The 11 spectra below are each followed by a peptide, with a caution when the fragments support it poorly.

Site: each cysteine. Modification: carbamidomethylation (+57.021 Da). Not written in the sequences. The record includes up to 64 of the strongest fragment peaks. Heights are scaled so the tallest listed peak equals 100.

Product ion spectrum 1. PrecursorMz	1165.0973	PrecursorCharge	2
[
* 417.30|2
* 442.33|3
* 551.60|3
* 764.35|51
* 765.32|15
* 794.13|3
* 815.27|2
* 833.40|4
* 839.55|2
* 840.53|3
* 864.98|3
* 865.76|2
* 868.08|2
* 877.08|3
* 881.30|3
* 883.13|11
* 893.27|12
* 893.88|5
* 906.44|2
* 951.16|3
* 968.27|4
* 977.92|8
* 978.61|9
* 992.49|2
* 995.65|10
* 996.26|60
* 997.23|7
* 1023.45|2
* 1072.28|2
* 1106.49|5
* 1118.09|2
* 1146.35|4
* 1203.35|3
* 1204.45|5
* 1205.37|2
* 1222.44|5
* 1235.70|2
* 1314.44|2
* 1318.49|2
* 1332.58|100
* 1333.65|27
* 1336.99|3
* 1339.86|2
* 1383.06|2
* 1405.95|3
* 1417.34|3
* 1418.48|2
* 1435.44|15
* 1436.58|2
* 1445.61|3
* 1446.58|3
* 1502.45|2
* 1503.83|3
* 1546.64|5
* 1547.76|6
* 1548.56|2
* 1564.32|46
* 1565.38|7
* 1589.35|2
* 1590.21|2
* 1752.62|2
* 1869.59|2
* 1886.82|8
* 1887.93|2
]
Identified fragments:
442.33  y4
764.35  y7
765.32  y7 13C
877.08  y16++
883.13  b8
893.27  y8
968.27  a9
978.61  b9-H2O
992.49  y9
996.26  b9
997.23  b9 13C
1106.49  y10
1204.45  b11-H2O
1205.37  b11-H2O 13C
1222.44  b11
1318.49  b12-H2O
1332.58  y12
1333.65  y12 13C
1435.44  b13
1436.58  b13 13C
1445.61  y13
1446.58  y13 13C
1502.45  y14
1546.64  b14-H2O
1547.76  b14-NH3
1548.56  b14-NH3 13C
1564.32  b14
1565.38  b14 13C
1886.82  b17
1887.93  b17 13C
Matches:
#1 AIDYLYSGIPENVEPPQPVAR selected as M+1 - confident

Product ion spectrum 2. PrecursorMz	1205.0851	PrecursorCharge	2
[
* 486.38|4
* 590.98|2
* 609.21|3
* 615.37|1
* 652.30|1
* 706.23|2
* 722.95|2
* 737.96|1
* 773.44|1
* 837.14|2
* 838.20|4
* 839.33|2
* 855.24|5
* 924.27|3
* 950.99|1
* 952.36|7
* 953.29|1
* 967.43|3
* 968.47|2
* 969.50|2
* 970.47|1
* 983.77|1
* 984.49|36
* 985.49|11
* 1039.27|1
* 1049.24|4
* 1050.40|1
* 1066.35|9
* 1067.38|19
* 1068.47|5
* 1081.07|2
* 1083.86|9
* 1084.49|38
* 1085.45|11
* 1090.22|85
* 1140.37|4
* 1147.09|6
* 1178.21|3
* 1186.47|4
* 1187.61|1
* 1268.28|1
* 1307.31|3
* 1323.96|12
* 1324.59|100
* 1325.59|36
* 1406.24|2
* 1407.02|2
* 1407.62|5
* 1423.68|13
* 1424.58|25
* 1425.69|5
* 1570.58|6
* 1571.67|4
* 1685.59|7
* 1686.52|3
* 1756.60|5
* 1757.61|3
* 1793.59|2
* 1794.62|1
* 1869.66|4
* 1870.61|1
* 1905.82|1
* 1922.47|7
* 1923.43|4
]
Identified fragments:
486.38  y4
838.20  b8
839.33  b8 13C
984.49  y9
1066.35  b10-H2O
1067.38  b10-NH3
1068.47  b10-NH3 13C
1081.07  y21-H2O++
1084.49  b10
1085.45  b10 13C
1090.22  y21++
1140.37  y11
1147.09  y22++
1324.59  y13
1407.62  b14-NH3
1423.68  y14
1424.58  b14
1425.69  b14 13C
1570.58  y15
1571.67  y15 13C
1685.59  y16
1686.52  y16 13C
1793.59  b18
1794.62  b18 13C
Matches:
#1 DNPPDLADFVPSGVPNSAEPIEK selected as M+1 - confident

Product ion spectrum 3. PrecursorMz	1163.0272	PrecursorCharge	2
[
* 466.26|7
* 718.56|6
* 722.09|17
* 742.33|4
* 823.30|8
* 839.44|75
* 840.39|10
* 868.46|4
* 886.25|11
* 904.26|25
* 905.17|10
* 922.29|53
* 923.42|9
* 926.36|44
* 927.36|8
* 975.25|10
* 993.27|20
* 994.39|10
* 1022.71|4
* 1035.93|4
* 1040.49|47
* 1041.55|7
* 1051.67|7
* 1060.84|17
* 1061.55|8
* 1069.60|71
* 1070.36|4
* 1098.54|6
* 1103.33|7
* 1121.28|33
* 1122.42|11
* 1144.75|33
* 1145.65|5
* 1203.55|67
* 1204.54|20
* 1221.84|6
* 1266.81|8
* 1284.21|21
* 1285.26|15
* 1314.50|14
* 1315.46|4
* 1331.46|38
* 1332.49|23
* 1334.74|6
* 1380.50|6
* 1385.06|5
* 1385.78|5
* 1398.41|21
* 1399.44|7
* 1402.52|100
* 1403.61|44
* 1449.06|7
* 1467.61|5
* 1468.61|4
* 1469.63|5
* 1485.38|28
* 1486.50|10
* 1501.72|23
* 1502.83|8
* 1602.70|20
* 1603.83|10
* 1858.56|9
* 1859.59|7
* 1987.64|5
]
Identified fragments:
466.26  y4
722.09  b7
742.33  y6
823.30  b8
839.44  y7
840.39  y7 13C
904.26  b9-H2O
905.17  b9-H2O 13C
922.29  b9
923.42  b9 13C
926.36  y8
927.36  y8 13C
975.25  b10-H2O
993.27  b10
994.39  b10 13C
1040.49  y9
1041.55  y9 13C
1069.60  y19++
1103.33  b11-H2O
1121.28  b11
1122.42  b11 13C
1203.55  y10
1204.54  y10 13C
1284.21  b12
1285.26  b12 13C
1314.50  y11-NH3
1315.46  y11-NH3 13C
1331.46  y11
1332.49  y11 13C
1380.50  b13-H2O
1398.41  b13
1399.44  b13 13C
1402.52  y12
1403.61  y12 13C
1467.61  b14-H2O
1485.38  b14
1486.50  b14 13C
1501.72  y13
1502.83  y13 13C
1602.70  y14
1603.83  y14 13C
1858.56  b17
1859.59  b17 13C
1987.64  b18-H2O
Matches:
#1 ADPTSSYTVAQYNSPFEFSGR selected as M+1 - confident

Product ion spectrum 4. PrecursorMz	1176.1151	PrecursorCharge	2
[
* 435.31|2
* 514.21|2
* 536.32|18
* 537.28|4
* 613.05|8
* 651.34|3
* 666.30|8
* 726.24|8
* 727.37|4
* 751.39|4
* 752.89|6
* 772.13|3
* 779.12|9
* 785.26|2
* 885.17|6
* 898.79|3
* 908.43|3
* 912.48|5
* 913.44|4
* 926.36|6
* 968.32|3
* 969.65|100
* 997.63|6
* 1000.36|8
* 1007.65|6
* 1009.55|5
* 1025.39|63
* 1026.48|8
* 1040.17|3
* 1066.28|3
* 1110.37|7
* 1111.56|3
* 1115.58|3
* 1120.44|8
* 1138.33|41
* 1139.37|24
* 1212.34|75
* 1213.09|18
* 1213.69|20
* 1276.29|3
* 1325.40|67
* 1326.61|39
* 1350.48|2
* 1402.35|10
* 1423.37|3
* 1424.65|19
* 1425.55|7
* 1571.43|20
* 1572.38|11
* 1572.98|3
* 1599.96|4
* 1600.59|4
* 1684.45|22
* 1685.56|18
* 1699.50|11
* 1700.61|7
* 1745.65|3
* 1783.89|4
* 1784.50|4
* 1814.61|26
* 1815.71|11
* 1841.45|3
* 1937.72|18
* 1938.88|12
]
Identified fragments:
536.32  y4
537.28  y4 13C
666.30  b7
751.39  a8
779.12  b8
908.43  b9-H2O
926.36  b9
969.65  y17++
1000.36  y8
1025.39  b10
1026.48  b10 13C
1120.44  b11-H2O
1138.33  b11
1139.37  b11 13C
1212.34  y10
1325.40  y11
1350.48  b13
1424.65  y12
1425.55  y12 13C
1571.43  y13
1572.38  y13 13C
1600.59  b15
1684.45  y14
1685.56  y14 13C
1699.50  b16
1700.61  b16 13C
1814.61  b17
1815.71  b17 13C
1937.72  y17
1938.88  y17 13C
Matches:
#1 LEGLPGVLFVLPDSYVDPEYK selected as M+1 - confident

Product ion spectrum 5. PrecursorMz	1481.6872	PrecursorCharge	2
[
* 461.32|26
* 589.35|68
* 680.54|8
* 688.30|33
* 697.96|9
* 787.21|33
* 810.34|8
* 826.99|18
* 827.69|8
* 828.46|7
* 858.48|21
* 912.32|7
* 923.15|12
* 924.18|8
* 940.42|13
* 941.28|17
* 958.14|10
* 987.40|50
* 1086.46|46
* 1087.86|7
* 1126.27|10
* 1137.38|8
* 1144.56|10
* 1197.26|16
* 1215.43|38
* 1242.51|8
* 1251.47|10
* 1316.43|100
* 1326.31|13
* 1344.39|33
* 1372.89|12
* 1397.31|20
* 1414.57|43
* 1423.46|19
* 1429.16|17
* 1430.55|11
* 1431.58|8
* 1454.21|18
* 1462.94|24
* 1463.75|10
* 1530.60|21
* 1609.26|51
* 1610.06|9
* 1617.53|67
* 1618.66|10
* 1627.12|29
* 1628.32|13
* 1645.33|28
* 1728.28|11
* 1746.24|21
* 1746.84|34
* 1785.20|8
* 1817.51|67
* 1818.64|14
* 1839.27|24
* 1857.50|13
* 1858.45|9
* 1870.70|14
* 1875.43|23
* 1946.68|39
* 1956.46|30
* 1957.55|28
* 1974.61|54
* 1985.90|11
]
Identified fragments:
589.35  y5
688.30  y6
697.96  b7-H2O
787.21  y7
826.99  b8-H2O
858.48  y8
940.42  b9-H2O
941.28  b9-NH3
958.14  b9
987.40  y9
1086.46  y10
1126.27  b11-H2O
1144.56  b11
1197.26  b12-H2O
1215.43  y11 or b12
1316.43  y12
1326.31  b13-H2O
1344.39  b13
1372.89  y26++
1414.57  b27++
1530.60  y14
1617.53  y15
1618.66  y15 13C
1645.33  b16
1746.84  y16
1817.51  y17
1818.64  y17 13C
1857.50  b18-H2O
1858.45  b18-H2O 13C
1875.43  b18
1946.68  y18
1974.61  b19
Matches:
#1 ESNEQGAEIGEAESTITEVEAVVKPTED selected as M+1 - confident

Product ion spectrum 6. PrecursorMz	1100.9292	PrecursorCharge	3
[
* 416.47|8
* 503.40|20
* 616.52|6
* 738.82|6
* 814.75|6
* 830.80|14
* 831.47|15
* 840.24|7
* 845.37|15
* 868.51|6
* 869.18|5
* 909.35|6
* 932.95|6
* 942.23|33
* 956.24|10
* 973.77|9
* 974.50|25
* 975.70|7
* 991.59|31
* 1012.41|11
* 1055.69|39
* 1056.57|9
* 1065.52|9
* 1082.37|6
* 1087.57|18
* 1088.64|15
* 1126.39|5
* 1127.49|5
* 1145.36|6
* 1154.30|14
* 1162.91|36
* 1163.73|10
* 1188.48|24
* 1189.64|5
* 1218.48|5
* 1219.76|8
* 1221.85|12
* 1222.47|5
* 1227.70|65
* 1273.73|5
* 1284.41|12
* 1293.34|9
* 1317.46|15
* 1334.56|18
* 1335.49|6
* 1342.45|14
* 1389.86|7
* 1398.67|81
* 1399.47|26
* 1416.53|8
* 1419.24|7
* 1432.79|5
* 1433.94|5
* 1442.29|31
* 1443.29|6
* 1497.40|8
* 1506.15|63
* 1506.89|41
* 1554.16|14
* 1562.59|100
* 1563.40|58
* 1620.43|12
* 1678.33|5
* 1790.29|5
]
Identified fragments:
503.40  y4
616.52  y5
830.80  b16-H2O++
840.24  b16++
845.37  y7
942.23  b18++
974.50  y8
991.59  b19++
1055.69  b20++
1087.57  y9
1088.64  y9 13C
1154.30  b22-H2O++
1162.91  b22++
1188.48  y10
1189.64  y10 13C
1218.48  b23-H2O++
1219.76  b11
1227.70  b23++
1284.41  b24++
1317.46  y11
1334.56  b12
1335.49  b12 13C
1342.45  b25++
1398.67  b26++
1416.53  y12
1442.29  b27++
1506.15  b28++
1554.16  b29-NH3++ or b29-H2O++
1562.59  b29++
1620.43  y14
Matches:
#1 VHILTDGRDVLDGTSVGFVETLENDLSQLR selected as M+2 - confident

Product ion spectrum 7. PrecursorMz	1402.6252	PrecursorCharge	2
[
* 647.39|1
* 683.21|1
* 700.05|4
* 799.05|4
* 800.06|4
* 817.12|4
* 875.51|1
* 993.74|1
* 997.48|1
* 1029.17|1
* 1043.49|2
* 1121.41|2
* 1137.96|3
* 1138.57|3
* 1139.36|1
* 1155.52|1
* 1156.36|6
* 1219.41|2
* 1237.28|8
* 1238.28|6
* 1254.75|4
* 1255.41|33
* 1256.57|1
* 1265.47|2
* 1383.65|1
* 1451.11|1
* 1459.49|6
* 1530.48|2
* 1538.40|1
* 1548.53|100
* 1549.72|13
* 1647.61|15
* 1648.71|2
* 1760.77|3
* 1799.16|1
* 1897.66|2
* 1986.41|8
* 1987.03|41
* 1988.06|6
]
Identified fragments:
700.05  b6-H2O
799.05  b7-H2O
817.12  b7
1156.36  b10
1237.28  b11-H2O
1255.41  b11
1256.57  b11 13C
1265.47  y11
1548.53  y14
1549.72  y14 13C
1647.61  y15
1648.71  y15 13C
1760.77  y16
1987.03  y18
1988.06  y18 13C
Matches:
#1 EENDDDVPELVPGENFEEVAQETKA selected as M+1 - fairly confident

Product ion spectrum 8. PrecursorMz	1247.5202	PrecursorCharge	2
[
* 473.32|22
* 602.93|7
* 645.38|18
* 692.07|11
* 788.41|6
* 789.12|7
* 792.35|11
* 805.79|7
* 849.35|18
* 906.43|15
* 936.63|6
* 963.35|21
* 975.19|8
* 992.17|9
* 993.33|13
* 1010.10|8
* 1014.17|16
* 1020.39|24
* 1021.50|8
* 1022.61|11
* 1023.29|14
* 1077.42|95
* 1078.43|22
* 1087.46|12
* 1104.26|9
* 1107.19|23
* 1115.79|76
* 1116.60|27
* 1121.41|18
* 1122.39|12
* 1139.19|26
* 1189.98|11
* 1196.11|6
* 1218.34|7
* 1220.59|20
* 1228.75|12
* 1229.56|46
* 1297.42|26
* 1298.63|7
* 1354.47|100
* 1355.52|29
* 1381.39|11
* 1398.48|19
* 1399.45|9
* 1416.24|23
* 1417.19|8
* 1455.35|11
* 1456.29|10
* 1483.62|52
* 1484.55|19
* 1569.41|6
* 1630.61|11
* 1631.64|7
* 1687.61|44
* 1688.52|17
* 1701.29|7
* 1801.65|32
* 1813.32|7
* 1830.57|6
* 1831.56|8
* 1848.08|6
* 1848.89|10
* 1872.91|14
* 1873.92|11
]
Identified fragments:
645.38  y7
692.07  b7
789.12  b8-NH3
792.35  y8
849.35  y9
906.43  y10
963.35  y11
992.17  b10-H2O
993.33  b10-NH3
1020.39  y12
1021.50  y12 13C
1023.29  y23++
1077.42  y13
1078.43  y13 13C
1087.46  y24++
1115.79  y25++
1121.41  b11-H2O
1139.19  b11
1297.42  y15
1354.47  y16
1355.52  y16 13C
1398.48  b14-H2O
1399.45  b14-H2O 13C
1455.35  b15-H2O
1456.29  b15-H2O 13C
1483.62  y17
1484.55  y17 13C
1569.41  b17-H2O
1630.61  y18
1631.64  y18 13C
1687.61  y19
1688.52  y19 13C
1801.65  y20
1830.57  b20-H2O
1831.56  b20-NH3
Matches:
#1 DFGEGDANGFEGGYGGGGGFGDGGLAR selected as M+1 - confident

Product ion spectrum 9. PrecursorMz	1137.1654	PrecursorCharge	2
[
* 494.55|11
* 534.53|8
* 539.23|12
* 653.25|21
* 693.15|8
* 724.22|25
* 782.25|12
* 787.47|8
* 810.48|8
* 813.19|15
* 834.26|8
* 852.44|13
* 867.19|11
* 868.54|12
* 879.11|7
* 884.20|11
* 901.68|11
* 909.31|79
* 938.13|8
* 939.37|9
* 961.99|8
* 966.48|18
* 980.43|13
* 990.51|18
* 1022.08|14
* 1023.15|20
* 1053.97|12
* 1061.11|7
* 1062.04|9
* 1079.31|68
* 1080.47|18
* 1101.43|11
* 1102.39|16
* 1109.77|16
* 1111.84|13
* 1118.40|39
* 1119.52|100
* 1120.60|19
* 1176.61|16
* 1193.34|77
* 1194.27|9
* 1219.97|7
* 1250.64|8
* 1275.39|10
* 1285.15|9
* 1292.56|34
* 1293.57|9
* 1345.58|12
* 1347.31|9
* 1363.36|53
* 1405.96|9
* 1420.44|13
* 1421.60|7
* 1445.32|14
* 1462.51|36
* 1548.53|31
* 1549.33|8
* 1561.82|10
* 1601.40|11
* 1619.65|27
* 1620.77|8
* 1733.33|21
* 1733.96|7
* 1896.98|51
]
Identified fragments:
539.23  y5
653.25  y6
693.15  b7-H2O
724.22  y7
782.25  a8
810.48  b8
834.26  y8-H2O
867.19  b9
909.31  y9
966.48  y20++
980.43  b10
1022.08  y10
1079.31  b11
1080.47  b11 13C
1118.40  b12-H2O
1119.52  b12-NH3
1120.60  b12-NH3 13C
1193.34  y12
1194.27  y12 13C
1250.64  b13
1275.39  y13-NH3
1292.56  y13
1293.57  y13 13C
1345.58  b14-H2O
1363.36  b14
1420.44  b15
1421.60  b15 13C
1462.51  y15
1548.53  b16
1549.33  b16 13C
1561.82  y16
1619.65  b17
1620.77  b17 13C
1733.96  b18
1896.98  b19
Matches:
#1 IINIASVVGLVGNIGQANYSAAK selected as M+1 - confident

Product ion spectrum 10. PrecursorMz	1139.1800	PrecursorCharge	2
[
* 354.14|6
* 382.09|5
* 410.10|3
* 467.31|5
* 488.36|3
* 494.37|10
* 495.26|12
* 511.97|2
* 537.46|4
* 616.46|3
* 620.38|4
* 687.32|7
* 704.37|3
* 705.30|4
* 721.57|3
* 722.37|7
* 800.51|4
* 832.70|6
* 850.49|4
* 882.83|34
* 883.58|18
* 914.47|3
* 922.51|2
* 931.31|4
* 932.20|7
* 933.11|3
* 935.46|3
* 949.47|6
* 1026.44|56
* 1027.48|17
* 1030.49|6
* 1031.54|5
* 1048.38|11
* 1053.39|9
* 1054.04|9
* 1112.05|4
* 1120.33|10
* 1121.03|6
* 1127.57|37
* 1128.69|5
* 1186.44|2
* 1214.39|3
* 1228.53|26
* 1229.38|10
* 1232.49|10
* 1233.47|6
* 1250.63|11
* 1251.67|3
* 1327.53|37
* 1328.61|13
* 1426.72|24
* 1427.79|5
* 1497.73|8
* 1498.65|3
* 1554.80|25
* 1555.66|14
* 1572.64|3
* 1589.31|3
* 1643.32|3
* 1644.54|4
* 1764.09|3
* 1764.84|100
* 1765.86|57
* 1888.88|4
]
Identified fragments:
382.09  b5-NH3
488.36  y4
495.26  b6-NH3
687.32  y6
704.37  b8-H2O
705.30  b8-NH3
722.37  b8
800.51  y7
850.49  b10
882.83  y17++
949.47  b11
1026.44  y9
1027.48  y9 13C
1030.49  b12-H2O
1048.38  b12
1054.04  y21++
1127.57  y10
1128.69  y10 13C
1228.53  y11
1229.38  y11 13C
1232.49  b14-H2O
1250.63  b14
1251.67  b14 13C
1327.53  y12
1328.61  y12 13C
1426.72  y13
1427.79  y13 13C
1497.73  y14
1498.65  y14 13C
1554.80  y15
1555.66  y15 13C
1764.84  y17
1765.86  y17 13C
Matches:
#1 GIGNGIPLGAVVTTPEIAQVLTR selected as M+1 - tentative
#2 GIGNGIPIGAVVTTPEIAQVLTR selected as M+1 - tentative
Mass alone cannot separate the I and L versions.

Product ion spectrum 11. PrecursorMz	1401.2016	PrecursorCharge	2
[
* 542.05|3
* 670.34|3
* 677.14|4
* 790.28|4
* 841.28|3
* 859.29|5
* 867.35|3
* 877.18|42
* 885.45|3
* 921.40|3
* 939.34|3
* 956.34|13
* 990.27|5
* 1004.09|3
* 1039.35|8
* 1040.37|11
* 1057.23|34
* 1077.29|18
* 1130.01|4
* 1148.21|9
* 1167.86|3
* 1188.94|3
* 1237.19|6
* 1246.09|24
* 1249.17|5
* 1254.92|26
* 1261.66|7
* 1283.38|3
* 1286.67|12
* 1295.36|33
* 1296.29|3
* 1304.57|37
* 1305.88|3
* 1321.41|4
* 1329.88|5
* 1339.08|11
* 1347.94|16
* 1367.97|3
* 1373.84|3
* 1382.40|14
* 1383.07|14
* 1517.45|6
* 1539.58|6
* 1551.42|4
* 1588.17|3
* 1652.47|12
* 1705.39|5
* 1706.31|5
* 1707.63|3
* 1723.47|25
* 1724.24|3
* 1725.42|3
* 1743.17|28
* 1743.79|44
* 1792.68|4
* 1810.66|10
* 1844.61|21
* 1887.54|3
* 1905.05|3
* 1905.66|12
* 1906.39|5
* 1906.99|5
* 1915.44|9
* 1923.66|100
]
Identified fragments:
542.05  b5
677.14  y7
790.28  y8
859.29  y9-H2O
877.18  y9
956.34  b9
990.27  y10
1039.35  b10-H2O
1040.37  b10-NH3
1057.23  b10
1077.29  y11
1148.21  y12
1283.38  b12
1517.45  y15
1539.58  b14
1652.47  b15
1723.47  b16
1743.79  y17
1792.68  b17-H2O
1810.66  b17
1844.61  y18
1905.66  b18-H2O
1923.66  b18
Matches:
#1 TAQQIQTNATPEQQLASLSLNDGVVSS selected as M+1 - confident

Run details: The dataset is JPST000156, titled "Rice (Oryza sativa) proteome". The sample was obtained from Oryza sativa. Proteins were proteolysed with trypsin. Spectra from LTQ Orbitrap. Fragment tolerance: 0.5 m/z.